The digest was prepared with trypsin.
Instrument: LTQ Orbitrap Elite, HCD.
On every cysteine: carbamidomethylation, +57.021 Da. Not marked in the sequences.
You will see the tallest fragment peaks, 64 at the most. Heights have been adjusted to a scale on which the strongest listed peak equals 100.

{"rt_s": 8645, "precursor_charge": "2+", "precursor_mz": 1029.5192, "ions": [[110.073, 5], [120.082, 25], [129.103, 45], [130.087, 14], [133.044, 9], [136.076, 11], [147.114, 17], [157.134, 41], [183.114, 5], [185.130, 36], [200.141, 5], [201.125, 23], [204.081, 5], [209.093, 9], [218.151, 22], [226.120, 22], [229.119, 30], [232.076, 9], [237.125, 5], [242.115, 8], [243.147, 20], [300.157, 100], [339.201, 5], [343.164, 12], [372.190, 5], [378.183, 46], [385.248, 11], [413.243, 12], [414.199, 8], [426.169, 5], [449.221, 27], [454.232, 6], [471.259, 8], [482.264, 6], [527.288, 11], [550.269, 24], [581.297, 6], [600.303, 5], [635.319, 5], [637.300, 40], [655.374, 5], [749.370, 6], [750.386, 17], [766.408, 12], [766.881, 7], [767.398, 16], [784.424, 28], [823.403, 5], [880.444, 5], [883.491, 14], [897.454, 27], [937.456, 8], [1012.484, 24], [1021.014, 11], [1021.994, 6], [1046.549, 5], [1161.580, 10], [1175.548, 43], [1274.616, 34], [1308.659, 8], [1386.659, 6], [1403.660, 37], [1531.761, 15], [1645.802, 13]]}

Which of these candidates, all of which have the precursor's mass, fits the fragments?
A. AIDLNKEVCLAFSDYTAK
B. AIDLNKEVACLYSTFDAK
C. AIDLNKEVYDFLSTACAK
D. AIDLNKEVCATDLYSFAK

C
Compare the matched b and y ions: 17 for A, 17 for B, 26 for C and 16 for D.

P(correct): 0.99
Matched peaks: imm(F) (120.082); y1-H2O+ (129.103); y1-NH3+ (130.087); imm(C(cam)) (133.044); imm(Y) (136.076); y1+ (147.114); a2+ (157.134); b2+ (185.130); y2-H2O+ (200.141); y2-NH3+ (201.125); internal AC-CO (204.081); y2+ (218.151); internal ID (229.119); internal AC (232.076); internal NK (243.147); b3+ (300.157); internal DLN (343.164); internal NKE (372.190); y3+ (378.183); a4+ (385.248); b4+ (413.243); internal YDF (426.169); y4+ (449.221); internal DLNK (471.259); b5+ (527.288); y5+ (550.269); b10++ (581.297); y6+ (637.300); y7+ (750.386); b7-H2O+ (766.408); b7-NH3+ (767.398); b7+ (784.424); y14++ (823.403); b8+ (883.491); y8+ (897.454); y16++ (937.456); y9+ (1012.484); precursor-NH3++ (1021.014); b9+ (1046.549); b10+ (1161.580); y10+ (1175.548); y11+ (1274.616); b11+ (1308.659); y12+ (1403.660); y13+ (1531.761); y14+ (1645.802)